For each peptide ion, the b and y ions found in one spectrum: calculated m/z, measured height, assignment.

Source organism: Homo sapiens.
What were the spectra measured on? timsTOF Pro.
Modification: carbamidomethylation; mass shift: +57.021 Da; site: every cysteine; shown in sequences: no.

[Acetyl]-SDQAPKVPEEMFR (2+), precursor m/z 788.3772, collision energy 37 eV
245.077=17.9 b2
373.135=28.3 b3
444.173=23.3 b4
453.228=24.0 y3
582.270=20.4 y4
768.389=26.5 b7
808.366=100.0 y6
907.434=12.9 y7
1035.529=27.2 y8
1132.582=15.4 y9

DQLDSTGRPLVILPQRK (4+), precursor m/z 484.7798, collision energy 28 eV
264.666=54.4 y4(2+)
303.214=41.1 y2
357.177=30.3 b3
427.285=31.7 y7(2+)
431.272=19.6 y3
528.325=100.0 y4
641.409=78.6 y5
689.438=37.9 y12(2+)
732.954=43.8 y13(2+)
753.420=23.2 b14(2+)
754.493=42.0 y6
790.468=45.5 y14(2+)
873.406=10.3 b8
1063.699=19.6 y9
1083.543=24.1 b10

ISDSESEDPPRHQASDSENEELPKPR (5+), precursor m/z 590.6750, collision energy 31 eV
400.267=62.0 y3
497.319=100.0 y4
556.291=62.0 y9(2+)
610.404=69.8 y5
675.800=78.3 b12(2+)
736.355=48.8 y13(2+)
775.348=54.2 b14(2+)
863.326=42.6 b8
868.489=36.4 y7
960.379=50.4 b9
982.532=55.8 y8
995.490=78.3 y17(2+)
1044.017=46.5 y18(2+)
1111.574=38.0 y9
1400.665=8.5 y12

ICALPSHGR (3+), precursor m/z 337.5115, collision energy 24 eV
277.146=57.8 y5(2+)
345.159=51.3 b3
369.199=83.1 y3
369.206=29.9 y7(2+)
449.222=22.1 y8(2+)
456.231=51.3 y4
553.284=100.0 y5
555.296=81.2 b5
666.368=38.3 y6
737.405=38.3 y7